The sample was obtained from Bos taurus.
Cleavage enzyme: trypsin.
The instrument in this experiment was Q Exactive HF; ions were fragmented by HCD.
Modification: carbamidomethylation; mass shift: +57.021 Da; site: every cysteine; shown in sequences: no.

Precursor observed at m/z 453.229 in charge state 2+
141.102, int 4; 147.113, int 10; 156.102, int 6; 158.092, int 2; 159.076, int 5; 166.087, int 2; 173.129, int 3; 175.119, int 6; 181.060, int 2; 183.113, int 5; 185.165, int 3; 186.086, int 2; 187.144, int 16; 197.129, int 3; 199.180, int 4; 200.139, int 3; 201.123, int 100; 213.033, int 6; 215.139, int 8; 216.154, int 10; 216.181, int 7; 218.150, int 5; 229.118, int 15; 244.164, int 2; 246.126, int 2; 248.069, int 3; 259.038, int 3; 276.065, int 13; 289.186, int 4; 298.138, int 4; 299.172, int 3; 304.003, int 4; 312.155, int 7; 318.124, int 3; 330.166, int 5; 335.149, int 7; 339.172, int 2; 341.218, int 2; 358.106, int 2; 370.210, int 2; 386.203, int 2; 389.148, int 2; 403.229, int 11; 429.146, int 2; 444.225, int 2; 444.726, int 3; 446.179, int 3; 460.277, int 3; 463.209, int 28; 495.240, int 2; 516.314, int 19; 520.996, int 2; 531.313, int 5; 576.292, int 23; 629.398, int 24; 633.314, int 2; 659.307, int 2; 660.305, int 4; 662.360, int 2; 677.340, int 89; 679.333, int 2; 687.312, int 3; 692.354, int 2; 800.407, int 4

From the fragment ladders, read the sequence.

Precursor: m/z 453.229; charge: 2+; neutral mass: 904.443 Da.

Reading the y ions from the C-terminus, with water plus a proton (19.018) as the start:
y1 175.119: +156.101 = R
y2 335.149: +160.030 = C(+57.02)
y3 463.209: +128.060 = Q
y4 576.292: +113.083 = L/I
y5 677.340: +101.048 = T
From the final y ion to the whole peptide (MH+): 228.11 = possibly D + L/I, or E + V, or M + P (order not shown)

Series: b; read from: N-terminus; start: a proton (1.007):
b2 229.118: +228.111 = possibly D + L/I, or E + V, or M + P (order not shown)
b3 330.166: +101.048 = T

From these steps alone: [228.111]TLQCR. L is written for L/I.

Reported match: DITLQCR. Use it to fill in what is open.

DI weighs 228.111, for the gap of 228.111.
Calculated mass 904.444 Da; observed 904.443 Da.

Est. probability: 99%
Explained peaks: y1 +R 175.119, y2 +C 335.149, y3 +Q 463.209, y4 +L 576.292, y5 +T 677.340, y5^2 339.172, b2 +DI 229.118, b3 +T 330.166, y1-17 158.092, y2-17 318.124, y3-17 446.179, b3-18 312.155, a2 201.123, parent-18^2 444.225, internal IT-28 187.144, internal IT-18 197.129, internal IT 215.139